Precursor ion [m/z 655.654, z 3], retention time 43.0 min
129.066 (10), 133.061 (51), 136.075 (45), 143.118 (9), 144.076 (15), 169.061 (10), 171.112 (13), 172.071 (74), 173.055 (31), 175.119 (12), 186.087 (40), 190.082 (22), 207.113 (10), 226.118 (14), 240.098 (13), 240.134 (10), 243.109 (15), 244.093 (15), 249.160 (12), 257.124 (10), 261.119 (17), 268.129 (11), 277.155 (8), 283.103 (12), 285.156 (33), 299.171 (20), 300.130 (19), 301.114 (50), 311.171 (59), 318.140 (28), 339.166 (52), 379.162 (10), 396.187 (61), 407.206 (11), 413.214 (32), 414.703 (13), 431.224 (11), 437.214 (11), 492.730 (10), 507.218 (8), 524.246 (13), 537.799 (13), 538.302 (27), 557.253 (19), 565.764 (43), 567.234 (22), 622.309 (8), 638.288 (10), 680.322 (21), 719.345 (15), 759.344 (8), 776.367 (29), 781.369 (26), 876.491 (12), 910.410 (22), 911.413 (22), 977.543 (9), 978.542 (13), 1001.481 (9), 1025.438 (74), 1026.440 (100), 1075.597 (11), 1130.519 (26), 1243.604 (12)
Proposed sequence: RPSYTNGPQEIYIQQGN (very high, 98%)
Molecular formula: C85H129N25O29 | Calculated monoisotopic mass: 1963.9388 Da | Share of listed intensity explained: 35% | Protein match: Glycinin G2 (GY2, P04405) | Organism: Glycine max | Order not fixed by the main ion series: R1-N6, Y12-Q14
Labelled peaks: 133.061 is y1 | 136.075 is immonium Y | 172.071 is y2-H2O | 173.055 is y2-NH3 | 190.082 is y2 | 300.130 is y3-H2O | 301.114 is y3-NH3 | 318.140 is y3 | 379.162 is int. YTN | 437.214 is b8²⁺ | 492.730 is b9-NH3²⁺ | 557.253 is b10-NH3²⁺ | 565.764 is b10²⁺ | 622.309 is b11²⁺ | 719.345 is b6 | 759.344 is b7-NH3 | 776.367 is b7 | 1001.481 is b9 | 1130.519 is b10 | 1243.604 is b11

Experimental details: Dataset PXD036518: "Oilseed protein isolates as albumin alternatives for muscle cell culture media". The study tests bulk oilseed protein isolates from rapeseed, cottonseed and soybean as cheap replacements for recombinant albumin in serum-free media for bovine muscle stem cells. The isolates were characterized by shotgun proteomics to relate their protein composition to their function in culture. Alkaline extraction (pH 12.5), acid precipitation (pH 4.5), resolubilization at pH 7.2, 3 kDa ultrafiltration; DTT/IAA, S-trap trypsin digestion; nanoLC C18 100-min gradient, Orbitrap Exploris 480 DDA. Experimental condition: organism: Glycine max; material: soybean protein isolate; extract: alkaline extraction, acid precipitation, soluble at pH 7.2, ultrafiltration 3 kDa. Protease: trypsin. Spectra were acquired by HCD fragmentation; the instrument was Orbitrap Exploris 480.